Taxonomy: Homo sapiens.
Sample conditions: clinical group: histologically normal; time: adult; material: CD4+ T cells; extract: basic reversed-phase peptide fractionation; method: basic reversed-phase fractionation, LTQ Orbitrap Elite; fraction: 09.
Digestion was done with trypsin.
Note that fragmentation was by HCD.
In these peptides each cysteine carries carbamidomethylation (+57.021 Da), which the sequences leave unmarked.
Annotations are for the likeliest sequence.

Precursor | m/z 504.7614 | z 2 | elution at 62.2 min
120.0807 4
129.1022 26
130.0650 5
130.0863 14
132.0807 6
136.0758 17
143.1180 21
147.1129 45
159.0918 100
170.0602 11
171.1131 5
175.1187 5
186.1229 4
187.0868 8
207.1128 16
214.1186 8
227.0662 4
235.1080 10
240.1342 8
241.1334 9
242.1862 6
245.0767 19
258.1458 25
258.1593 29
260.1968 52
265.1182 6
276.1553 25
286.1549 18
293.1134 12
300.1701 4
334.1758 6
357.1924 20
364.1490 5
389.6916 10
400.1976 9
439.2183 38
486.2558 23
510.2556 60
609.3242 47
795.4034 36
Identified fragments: y1 +K at 147.1129 | y2 +E at 276.1553 | y3 +Y at 439.2183 | y4 +A at 510.2556 | y5 +V at 609.3242 | y6 +W at 795.4034 | b2 +[Carbamyl]-GI at 214.1186 | b3 +W at 400.1976 | y1-18 at 129.1022 | y1-17 at 130.0863 | y2-18 at 258.1458 | y6-17(2+) at 389.6916 | a2 at 186.1229 | VA-28 internal at 143.1180 | VA internal at 171.1131 | AY-28 internal at 207.1128 | AY internal at 235.1080 | WV-28 internal at 258.1593 | YE-28 internal at 265.1182 | WV internal at 286.1549 | YE internal at 293.1134 | IW internal at 300.1701 | VAY internal at 334.1758 | WVA internal at 357.1924 | AYE internal at 364.1490 | imm Y at 136.0758 | imm W at 159.0918
Match: [Carbamyl]-GIWVAYEK
P(correct): 99%
PTMs: carbamylation on the N-terminus | Molecular formula: C48H69N11O13 | Theoretical neutral mass: 1007.5076 Da | Error: +0.6 ppm | Share of listed intensity explained: 79% | Observed mass: 1007.508 Da | Stretches of unproven order: G1-I2